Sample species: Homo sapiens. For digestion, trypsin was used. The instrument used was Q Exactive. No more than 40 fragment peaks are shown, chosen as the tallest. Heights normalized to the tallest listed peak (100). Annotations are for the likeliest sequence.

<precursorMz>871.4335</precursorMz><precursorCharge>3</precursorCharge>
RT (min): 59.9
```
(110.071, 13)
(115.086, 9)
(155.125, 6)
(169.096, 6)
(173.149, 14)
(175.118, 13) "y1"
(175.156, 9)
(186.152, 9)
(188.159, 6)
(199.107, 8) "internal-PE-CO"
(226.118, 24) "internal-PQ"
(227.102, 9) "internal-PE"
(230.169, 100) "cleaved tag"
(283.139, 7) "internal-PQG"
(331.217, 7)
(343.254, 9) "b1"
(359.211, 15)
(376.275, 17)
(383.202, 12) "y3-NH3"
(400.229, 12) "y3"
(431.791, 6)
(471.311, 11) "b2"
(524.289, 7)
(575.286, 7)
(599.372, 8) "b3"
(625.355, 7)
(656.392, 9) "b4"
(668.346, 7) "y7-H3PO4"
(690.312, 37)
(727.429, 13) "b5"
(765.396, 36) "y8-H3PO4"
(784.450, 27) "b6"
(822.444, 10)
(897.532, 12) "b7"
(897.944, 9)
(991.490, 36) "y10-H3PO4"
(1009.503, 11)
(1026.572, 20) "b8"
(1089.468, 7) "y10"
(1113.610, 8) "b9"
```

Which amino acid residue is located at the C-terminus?
Arginine, symbol R.

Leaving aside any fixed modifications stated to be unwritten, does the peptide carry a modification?
Yes. To be listed: a TMT 6/10/11-plex tag on the N-terminus and phosphorylation on S20.

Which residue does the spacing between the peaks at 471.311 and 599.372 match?
Difference 128.061, in line with glutamine (Q) (residue mass 128.059).

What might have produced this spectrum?
[TMT6plex]-LQQGAGLESPQGQPEPGAAS[Phospho]PQR, high

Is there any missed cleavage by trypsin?
None.

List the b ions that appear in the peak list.
b1, b2, b3, b4, b5, b6, b7, b8 and b9.

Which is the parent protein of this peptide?
Coiled-coil domain-containing protein 86 (CCDC86, Q9H6F5), residues 72 to 94.